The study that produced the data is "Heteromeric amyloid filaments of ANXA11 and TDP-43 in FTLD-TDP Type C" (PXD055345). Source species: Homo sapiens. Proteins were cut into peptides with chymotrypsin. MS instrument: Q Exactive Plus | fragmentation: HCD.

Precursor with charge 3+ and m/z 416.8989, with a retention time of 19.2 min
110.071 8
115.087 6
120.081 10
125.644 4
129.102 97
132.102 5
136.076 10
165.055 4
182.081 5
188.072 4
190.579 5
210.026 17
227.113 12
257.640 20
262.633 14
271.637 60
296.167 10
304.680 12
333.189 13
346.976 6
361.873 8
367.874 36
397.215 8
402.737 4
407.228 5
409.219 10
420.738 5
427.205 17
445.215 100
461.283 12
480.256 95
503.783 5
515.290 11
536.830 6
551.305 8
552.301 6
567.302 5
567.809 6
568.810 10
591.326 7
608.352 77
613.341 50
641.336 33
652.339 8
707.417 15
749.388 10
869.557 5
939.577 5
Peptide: SRGGSPVKASRF, probability 0.90
Modifications: none
Monoisotopic mass: 1247.6735 Da
Precursor error: +1.1 ppm
Share of listed intensity explained: 60%
Protein match: Myelin-associated oligodendrocyte basic protein (MOBP, Q13875)
Residues: 171-182
Neutral mass: 1247.675 Da
Labelled peaks: [(120.081, "imm. F"), (227.113, "b2-NH3"), (262.633, "b6-H2O 2+"), (271.637, "b6 2+"), (296.167, "y5-NH3 2+"), (304.680, "y5 2+"), (402.737, "y7 2+"), (409.219, "y3"), (420.738, "b9 2+"), (427.205, "b5-H2O"), (445.215, "b5"), (480.256, "y4"), (591.326, "y5-NH3"), (608.352, "y5"), (613.341, "a7"), (641.336, "b7"), (707.417, "y6")]